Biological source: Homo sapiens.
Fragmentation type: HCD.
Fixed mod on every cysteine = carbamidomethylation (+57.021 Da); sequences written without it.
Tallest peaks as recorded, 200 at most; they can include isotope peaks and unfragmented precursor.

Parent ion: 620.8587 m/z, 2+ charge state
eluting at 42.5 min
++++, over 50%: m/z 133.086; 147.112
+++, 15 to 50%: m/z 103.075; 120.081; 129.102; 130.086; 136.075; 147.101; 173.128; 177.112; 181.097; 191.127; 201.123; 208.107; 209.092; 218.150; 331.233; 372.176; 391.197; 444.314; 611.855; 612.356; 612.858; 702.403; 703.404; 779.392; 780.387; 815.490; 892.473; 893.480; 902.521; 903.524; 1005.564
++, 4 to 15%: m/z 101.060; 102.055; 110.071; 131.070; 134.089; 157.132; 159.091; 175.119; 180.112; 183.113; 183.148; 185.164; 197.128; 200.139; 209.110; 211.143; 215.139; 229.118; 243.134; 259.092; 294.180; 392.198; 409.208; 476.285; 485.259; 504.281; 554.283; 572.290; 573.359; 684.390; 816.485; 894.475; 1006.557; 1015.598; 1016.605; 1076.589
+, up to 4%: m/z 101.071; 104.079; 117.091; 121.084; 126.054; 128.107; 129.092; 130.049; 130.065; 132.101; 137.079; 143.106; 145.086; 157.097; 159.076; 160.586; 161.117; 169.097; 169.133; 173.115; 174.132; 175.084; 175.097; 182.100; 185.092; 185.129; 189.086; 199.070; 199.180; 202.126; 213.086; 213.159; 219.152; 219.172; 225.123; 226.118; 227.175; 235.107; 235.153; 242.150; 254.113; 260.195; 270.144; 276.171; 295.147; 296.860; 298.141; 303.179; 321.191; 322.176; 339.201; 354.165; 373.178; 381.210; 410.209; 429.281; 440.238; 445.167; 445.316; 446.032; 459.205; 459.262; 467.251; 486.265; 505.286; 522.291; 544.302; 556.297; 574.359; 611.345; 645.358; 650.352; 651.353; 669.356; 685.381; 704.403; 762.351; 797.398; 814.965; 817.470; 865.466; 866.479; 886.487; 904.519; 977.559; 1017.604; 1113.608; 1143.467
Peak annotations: 147.112 y1 +K, 218.150 y2 +A, 331.233 y3 +L, 444.314 y4 +L, 573.359 y5 +E, 702.403 y6 +E, 815.490 y7 +L, 902.521 y8 +S, 1015.598 y9 +L, 226.118 b2 +QP, 339.201 b3 +L, 797.398 b7, 129.102 y1-H2O, 130.086 y1-NH3, 200.139 y2-H2O, 201.123 y2-NH3, 684.390 y6-H2O, 685.381 y6-NH3, 208.107 b2-H2O, 209.092 b2-NH3, 321.191 b3-H2O, 322.176 b3-NH3, 409.208 b4-NH3, 522.291 b5-NH3, 650.352 b6-H2O, 779.392 b7-H2O, 892.473 b8-H2O, 1005.564 b9-H2O, 1076.589 b10-H2O, 101.071 a1, 611.855 prec-H2O^2, 612.356 prec-NH3^2, 157.132 LA-CO internal, 183.148 PL-CO internal, 185.129 LA internal, 199.180 LL-CO internal, 211.143 PL internal, 215.139 LE-CO internal, 225.123 LE-H2O internal, 227.175 LL internal, 243.134 LE internal, 259.092 EE internal, 354.165 LEE-H2O internal, 372.176 LEE internal, 459.205 SLEE internal, 485.259 LEEL internal, 102.055 imm E, 202.126 y2-NH3 iso1, 209.110 b2-H2O iso1, 219.152 y2 iso1, 373.178 LEE internal iso1, 410.209 b4-NH3 iso1, 445.316 y4 iso1, 486.265 LEEL internal iso1, 574.359 y5 iso1, 612.858 prec-NH3^2 iso1, 651.353 b6-H2O iso1, 703.404 y6 iso1, 704.403 y6 iso2, 893.480 b8-H2O iso1, 903.524 y8 iso1, 1016.605 y9 iso1, 1017.604 y9 iso2
Proposed peptide: QPLSLEELLAK
Chance of being right: 0.99
Elemental formula: C56H97N13O18
Theoretical neutral mass: 1239.7075 Da
Precursor mass error: -3.7 ppm
Bonds covered: 9 of 10
From protein: Probable ATP-dependent RNA helicase DDX23 (DDX23, Q9BUQ8)
Protein positions: 140-150
Order not fixed by the main ion series: Q1-P2